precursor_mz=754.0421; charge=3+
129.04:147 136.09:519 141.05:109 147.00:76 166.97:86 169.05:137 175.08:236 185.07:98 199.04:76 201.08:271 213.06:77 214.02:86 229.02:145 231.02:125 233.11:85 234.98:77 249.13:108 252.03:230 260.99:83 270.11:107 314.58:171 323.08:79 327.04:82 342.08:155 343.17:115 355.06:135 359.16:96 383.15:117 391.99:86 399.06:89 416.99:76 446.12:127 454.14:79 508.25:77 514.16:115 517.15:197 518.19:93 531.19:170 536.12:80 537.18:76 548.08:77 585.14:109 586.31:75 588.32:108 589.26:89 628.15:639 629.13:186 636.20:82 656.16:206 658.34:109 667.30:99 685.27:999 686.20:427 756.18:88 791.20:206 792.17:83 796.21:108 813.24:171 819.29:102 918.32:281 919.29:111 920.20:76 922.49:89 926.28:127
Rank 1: VPDGIMAAYPATM[Oxidation]LQPAASPSR 0.85; VPDGIM[Oxidation]AAYPATMLQPAASPSR 0.05
Mods: oxidation on M13
Calculated mass: 2259.1028 Da
Error: +0.7 ppm
Explained intensity: 41%
Backbone bonds with an ion: 9 of 21
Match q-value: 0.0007
Taxon: Homo sapiens
Neutral mass: 2259.104 Da
Peak annotations for the leading candidate:
- Imm-Y, 136.09
- a2, 169.05
- y1, 175.08
- y3-NH3, 342.08
- y3, 359.16
- y4, 446.12
- a5, 454.14
- b10(2+), 508.25
- y5, 517.15
- b12-H2O(2+) or a6, 585.14
- y7-H2O, 667.30
- y7, 685.27
- y7 isotope, 686.20
- y8, 813.24
- b9, 918.32
- b9 isotope, 919.29
- y9, 926.28

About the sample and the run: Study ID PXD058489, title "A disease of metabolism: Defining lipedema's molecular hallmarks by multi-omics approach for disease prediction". The specimen is from Homo sapiens. The enzyme used for digestion was trypsin. Data acquired on Orbitrap Fusion Lumos. Fragment tolerance: 0.5 m/z.